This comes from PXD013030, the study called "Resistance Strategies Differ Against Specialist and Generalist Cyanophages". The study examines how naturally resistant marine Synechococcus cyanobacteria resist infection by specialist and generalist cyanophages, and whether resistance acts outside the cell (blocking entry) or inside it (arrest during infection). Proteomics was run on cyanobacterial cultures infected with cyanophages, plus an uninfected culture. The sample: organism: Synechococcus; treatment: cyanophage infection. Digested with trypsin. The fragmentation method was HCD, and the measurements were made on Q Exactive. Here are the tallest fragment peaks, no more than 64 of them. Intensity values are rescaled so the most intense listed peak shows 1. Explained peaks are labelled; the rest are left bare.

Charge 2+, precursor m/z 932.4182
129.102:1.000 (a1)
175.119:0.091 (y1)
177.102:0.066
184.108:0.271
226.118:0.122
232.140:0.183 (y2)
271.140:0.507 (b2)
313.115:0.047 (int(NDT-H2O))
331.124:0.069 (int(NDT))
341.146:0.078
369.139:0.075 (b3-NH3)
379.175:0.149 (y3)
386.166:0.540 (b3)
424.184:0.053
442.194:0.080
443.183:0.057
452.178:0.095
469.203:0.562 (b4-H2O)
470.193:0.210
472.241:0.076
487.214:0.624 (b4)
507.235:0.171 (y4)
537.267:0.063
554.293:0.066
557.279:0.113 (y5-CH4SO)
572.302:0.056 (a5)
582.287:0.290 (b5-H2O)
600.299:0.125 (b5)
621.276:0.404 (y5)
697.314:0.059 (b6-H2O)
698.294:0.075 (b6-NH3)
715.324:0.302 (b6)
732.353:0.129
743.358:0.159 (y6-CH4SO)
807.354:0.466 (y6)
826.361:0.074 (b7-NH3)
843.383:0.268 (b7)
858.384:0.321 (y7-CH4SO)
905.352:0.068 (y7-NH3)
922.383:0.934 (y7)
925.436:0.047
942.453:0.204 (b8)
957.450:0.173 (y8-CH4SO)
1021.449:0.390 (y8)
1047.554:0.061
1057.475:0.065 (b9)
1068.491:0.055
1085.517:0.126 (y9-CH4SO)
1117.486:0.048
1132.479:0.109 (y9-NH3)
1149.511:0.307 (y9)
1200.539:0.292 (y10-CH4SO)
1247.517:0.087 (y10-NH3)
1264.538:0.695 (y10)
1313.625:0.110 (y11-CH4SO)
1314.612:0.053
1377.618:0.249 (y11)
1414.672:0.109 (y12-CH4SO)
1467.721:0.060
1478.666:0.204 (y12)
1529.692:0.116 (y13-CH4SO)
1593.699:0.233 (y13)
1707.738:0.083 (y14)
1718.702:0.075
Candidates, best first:
1. (+57.02)-VNDTLDQVDWNQM(+15.99)GR - favoured
Neutral mass: 1862.822 Da